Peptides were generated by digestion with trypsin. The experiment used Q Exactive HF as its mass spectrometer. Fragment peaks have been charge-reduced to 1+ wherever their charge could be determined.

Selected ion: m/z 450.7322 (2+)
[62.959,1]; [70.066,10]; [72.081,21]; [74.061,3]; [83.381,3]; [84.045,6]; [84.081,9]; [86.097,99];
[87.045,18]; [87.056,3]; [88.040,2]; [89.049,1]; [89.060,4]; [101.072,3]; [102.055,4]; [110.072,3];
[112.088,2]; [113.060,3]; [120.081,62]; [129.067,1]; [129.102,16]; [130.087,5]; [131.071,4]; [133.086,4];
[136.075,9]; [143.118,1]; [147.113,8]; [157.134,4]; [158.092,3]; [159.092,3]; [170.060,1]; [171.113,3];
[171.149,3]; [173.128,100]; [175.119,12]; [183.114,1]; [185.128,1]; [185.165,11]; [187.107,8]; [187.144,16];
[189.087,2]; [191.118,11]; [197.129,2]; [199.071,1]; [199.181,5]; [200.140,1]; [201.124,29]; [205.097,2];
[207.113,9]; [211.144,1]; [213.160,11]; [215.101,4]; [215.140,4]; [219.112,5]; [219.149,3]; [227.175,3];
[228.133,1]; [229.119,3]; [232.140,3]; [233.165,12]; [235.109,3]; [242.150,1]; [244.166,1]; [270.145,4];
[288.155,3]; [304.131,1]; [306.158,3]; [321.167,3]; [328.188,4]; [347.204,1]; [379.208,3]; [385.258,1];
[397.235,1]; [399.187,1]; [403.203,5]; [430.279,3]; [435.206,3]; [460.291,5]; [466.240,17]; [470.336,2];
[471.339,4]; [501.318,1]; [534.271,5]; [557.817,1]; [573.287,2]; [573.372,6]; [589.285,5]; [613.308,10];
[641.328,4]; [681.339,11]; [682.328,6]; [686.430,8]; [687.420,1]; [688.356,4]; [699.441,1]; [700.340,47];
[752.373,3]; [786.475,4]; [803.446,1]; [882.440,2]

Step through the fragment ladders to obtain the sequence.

Taking the precursor at m/z 450.7322 with its charge of 2+, we get a neutral mass of 899.450 Da.

y ladder as read from the C-terminus, with water plus a proton (19.018) as the base:
y1 175.119: +156.101 = R
y2 232.140: +57.021 = G
y3 379.208: +147.068 = F
y4 466.240: +87.032 = S
y5 613.308: +147.068 = F
y6 700.340: +87.032 = S
The gap from the last y ion to the whole peptide (MH+) is 200.12, which corresponds to tentatively L/I + S, or T + V, order unknown

b ladder, starting at 1.007 for a proton, read from the N-terminus:
b2 201.124: +200.117 = tentatively L/I + S, or T + V, order unknown
b3 288.155: +87.031 = S

These singly charged ions give only part of the sequence: <gap 200.117>SFSFGR.

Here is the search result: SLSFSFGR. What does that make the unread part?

SL accounts for the 200.117 gap (calc. 200.116).
The whole peptide comes to 899.450 Da, against 899.450 measured.

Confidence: confident
Peak labels:
L/I immonium: 86.097
R-NH3 immonium: 112.088
F immonium: 120.081
y1-NH3: 158.092
a2: 173.128
y1: 175.119
b2-H2O: 183.114
b2: 201.124
internal-FG: 205.097
internal-SF-CO: 207.113
y2: 232.140
internal-SF: 235.109
b3-H2O: 270.145
b3: 288.155
y3: 379.208
y4: 466.240
y5: 613.308
y6-H2O: 682.328
y6: 700.340